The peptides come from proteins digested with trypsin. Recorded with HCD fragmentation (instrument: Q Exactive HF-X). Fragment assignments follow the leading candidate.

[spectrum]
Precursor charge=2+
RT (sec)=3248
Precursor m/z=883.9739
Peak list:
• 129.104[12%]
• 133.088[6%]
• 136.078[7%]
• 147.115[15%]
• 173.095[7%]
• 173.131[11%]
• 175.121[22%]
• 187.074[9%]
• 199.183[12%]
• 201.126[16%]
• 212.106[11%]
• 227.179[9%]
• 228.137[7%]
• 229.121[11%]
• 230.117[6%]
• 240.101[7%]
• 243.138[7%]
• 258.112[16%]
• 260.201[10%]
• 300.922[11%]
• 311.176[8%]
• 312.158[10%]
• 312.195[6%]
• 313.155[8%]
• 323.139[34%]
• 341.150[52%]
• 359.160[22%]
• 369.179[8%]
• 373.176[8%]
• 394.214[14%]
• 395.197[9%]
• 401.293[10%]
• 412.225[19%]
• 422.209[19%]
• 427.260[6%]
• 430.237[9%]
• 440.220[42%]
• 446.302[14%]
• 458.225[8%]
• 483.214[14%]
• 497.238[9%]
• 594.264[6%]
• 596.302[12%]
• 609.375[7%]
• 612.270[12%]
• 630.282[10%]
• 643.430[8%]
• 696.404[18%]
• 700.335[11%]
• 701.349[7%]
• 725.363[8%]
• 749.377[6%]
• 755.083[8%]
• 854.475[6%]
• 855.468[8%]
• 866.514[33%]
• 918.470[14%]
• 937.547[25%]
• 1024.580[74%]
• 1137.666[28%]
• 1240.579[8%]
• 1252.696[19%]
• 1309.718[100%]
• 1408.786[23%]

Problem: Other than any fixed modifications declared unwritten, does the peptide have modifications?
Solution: The answer is no.

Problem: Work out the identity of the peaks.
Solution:
- 147.12: y1+ +K
- 260.20: y2+ +I
- 446.30: y4+ +SV
- 696.40: y6+ +SY
- 866.51: y8+ +GL
- 937.55: y9+ +A
- 1024.58: y10+ +S
- 1137.67: y11+ +I
- 1252.70: y12+ +D
- 1309.72: y13+ +G
- 1408.79: y14+ +V
- 187.07: b2+ +EG
- 258.11: b3+ +A
- 359.16: b4+ +T
- 630.28: b7+ +VGD
- 129.10: y1-H2O+
- 240.10: b3-H2O+
- 341.15: b4-H2O+
- 440.22: b5-H2O+
- 497.24: b6-H2O+
- 612.27: b7-H2O+
- 725.36: b8-H2O+
- 230.12: a3+
- 173.10: int(AT)
- 173.13: int(TV-CO)
- 201.13: int(TV)
- 229.12: int(DI)
- 373.18: int(TVGD)
- 136.08: imm. Y

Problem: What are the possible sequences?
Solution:
1) EGATVGDISAGLSYSVIK, probability 99%

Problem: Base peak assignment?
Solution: The ion y13+ accounts for m/z 1309.718: the last 13 residues (GDISAGLSYSVIK), charge 1+.

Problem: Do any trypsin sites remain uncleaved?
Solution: Missed cleavages: none.

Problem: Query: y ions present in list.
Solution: y1, y2, y4, y6, y8, y9, y10, y11, y12, y13 and y14.